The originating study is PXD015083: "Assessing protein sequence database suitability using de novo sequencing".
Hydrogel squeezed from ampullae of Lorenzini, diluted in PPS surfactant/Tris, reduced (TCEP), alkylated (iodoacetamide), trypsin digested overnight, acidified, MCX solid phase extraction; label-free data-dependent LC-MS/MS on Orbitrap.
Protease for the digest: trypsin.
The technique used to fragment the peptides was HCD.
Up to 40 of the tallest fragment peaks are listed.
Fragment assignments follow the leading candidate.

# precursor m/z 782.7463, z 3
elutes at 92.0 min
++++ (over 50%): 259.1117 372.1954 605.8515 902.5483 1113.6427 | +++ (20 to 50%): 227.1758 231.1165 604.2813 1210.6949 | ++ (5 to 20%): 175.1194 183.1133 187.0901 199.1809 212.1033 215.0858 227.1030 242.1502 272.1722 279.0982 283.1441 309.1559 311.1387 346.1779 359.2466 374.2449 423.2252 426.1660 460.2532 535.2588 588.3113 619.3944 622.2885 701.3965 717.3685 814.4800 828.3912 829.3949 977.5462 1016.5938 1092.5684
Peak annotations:
y1 175.12
y5 619.39
y8 902.55
y9 1016.59
y10 1113.64
y11 1210.69
y11^2+ 605.85
b2 259.11
b3 372.20
b4 535.26
b5 622.29
b5-H2O 604.28
b6-H2O 717.37
a2 231.12
internal-NP 212.10
internal-NPP 309.16
Shortlist:
1) [+26.0157]-TMLYSITADNPPNPSVFIALR - highly likely, 85%
Monoisotopic mass: 2345.2090 Da | Share of listed intensity explained: 68% | Bond coverage: 10 of 20 | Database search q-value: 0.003 | Source protein: Transcobalamin 1 (TCN1, A0A0B4UD87) | Measured neutral mass: 2345.217 Da